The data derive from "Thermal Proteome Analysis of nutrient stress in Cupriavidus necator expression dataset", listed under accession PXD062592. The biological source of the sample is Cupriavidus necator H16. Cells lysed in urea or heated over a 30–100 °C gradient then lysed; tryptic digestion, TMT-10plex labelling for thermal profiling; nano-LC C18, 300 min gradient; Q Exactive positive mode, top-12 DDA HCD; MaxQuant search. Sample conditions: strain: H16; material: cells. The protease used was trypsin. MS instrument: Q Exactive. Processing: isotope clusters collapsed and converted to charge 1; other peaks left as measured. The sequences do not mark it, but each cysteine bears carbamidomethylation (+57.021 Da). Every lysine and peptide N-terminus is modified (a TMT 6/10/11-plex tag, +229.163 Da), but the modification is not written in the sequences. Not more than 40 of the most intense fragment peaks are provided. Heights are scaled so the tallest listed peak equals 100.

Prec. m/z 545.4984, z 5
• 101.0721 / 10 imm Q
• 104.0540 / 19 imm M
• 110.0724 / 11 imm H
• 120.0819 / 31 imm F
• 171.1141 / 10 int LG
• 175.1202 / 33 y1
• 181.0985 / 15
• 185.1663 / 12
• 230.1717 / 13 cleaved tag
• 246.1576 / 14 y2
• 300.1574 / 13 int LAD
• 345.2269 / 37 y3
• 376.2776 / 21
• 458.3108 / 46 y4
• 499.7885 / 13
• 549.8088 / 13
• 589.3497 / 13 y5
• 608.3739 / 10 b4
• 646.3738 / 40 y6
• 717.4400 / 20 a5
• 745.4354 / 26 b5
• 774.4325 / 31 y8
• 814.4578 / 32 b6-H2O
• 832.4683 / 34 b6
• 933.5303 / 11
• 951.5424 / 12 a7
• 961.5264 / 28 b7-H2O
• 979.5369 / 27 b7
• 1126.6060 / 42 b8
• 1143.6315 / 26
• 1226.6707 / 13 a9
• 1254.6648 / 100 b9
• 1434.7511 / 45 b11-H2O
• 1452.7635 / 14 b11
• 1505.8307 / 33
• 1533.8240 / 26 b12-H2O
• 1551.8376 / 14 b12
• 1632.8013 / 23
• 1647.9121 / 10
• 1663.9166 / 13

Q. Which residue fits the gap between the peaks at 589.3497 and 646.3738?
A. Gap: 57.0241 | Match: glycine (G) | Residue mass: 57.0215

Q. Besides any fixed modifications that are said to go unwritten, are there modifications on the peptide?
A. Negative.

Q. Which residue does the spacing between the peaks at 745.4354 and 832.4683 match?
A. Gap of 87.0329 observed, consistent with residue mass 87.0320 for serine (S).

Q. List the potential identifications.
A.
1. HALGHSFFQPTVLADVGAGMLVAR | near certain

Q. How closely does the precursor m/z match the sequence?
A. Error -0.9 ppm vs. calculated m/z 545.4989.

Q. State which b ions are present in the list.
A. b4, b5, b6, b7, b8, b9, b11 and b12.

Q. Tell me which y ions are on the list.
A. y1, y2, y3, y4, y5, y6 and y8.

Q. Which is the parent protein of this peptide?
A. NADP-dependent succinate-semialdehyde dehydrogenase I (gabD3, Q0K100), residues 360 to 383.